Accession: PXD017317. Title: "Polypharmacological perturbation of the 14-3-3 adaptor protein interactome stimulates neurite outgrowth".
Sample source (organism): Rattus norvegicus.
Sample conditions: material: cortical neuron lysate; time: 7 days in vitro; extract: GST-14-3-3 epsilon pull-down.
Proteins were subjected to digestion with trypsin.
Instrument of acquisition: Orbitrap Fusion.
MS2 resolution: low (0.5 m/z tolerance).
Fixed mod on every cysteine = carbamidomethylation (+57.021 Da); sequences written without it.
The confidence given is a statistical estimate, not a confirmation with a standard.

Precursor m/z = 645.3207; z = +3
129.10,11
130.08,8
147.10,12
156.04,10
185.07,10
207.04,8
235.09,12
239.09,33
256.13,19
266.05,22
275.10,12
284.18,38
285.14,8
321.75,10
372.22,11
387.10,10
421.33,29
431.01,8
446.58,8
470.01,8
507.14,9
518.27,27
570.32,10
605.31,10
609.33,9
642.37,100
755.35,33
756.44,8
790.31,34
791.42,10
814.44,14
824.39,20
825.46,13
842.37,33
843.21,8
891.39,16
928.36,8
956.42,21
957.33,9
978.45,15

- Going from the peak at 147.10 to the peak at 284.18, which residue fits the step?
  The residue mass of histidine (H) is 137.06, which matches the gap of 137.08.

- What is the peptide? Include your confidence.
  VRPSSDLSNSTGQSPHHK (confidence 99%)

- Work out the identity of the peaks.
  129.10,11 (n/a)
130.08,8 (n/a)
147.10,12 (y1)
156.04,10 (n/a)
185.07,10 (n/a)
207.04,8 (n/a)
235.09,12 (n/a)
239.09,33 (b2-NH3)
256.13,19 (b2)
266.05,22 (y2-H2O)
275.10,12 (n/a)
284.18,38 (y2)
285.14,8 (n/a)
321.75,10 (b6(2+))
372.22,11 (n/a)
387.10,10 (n/a)
421.33,29 (y3)
431.01,8 (n/a)
446.58,8 (y8(2+))
470.01,8 (n/a)
507.14,9 (n/a)
518.27,27 (y4)
570.32,10 (n/a)
605.31,10 (y5)
609.33,9 (n/a)
642.37,100 (b6)
755.35,33 (b7)
756.44,8 (b7 iso1)
790.31,34 (y7)
791.42,10 (n/a)
814.44,14 (a8)
824.39,20 (b8-H2O)
825.46,13 (b8-H2O iso1)
842.37,33 (b8)
843.21,8 (b8 iso1)
891.39,16 (y8)
928.36,8 (a9)
956.42,21 (b9)
957.33,9 (b9 iso1)
978.45,15 (y9)

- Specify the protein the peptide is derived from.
  MAP/microtubule affinity-regulating kinase 3 (Mark3, Q8VHF0), residues 387 to 404.

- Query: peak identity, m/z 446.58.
  Identity of m/z 446.58: y8(2+) - the last 8 residues (TGQSPHHK), charge 2+.